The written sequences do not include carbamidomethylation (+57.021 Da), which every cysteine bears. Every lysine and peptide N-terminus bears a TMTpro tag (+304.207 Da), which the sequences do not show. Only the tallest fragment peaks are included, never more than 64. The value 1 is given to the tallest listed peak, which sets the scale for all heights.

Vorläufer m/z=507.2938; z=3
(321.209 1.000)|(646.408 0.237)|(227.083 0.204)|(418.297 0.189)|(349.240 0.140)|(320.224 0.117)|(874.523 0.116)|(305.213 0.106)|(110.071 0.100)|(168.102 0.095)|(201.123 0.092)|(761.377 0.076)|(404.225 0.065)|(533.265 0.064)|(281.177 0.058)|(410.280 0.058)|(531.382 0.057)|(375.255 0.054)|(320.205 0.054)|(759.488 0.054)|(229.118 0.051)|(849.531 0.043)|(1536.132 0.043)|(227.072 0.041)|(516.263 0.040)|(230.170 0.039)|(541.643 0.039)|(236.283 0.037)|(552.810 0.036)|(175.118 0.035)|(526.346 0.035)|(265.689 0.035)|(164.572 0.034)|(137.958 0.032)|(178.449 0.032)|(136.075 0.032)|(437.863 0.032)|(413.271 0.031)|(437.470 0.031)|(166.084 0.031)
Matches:
* LIDIDIETAGR, very strong, 99%
Modifications: only the fixed ones
Elemental formula: C60[13C]7H115N15[15N]2O22
Error: +1.2 ppm
Bond coverage: 8 of 10
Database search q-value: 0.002
Order not fixed by the main ion series: T8-G10
What each peak is:
646.408 → b3
418.297 → b1
874.523 → b5
305.213 → intact tag
761.377 → y7
404.225 → y4
533.265 → y5
531.382 → b2
759.488 → b4
175.118 → y1

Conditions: The sample was digested using trypsin. Spectrometer: Orbitrap Exploris 480. Fragment m/z values are singly charged equivalents where a charge could be assigned, and as recorded otherwise.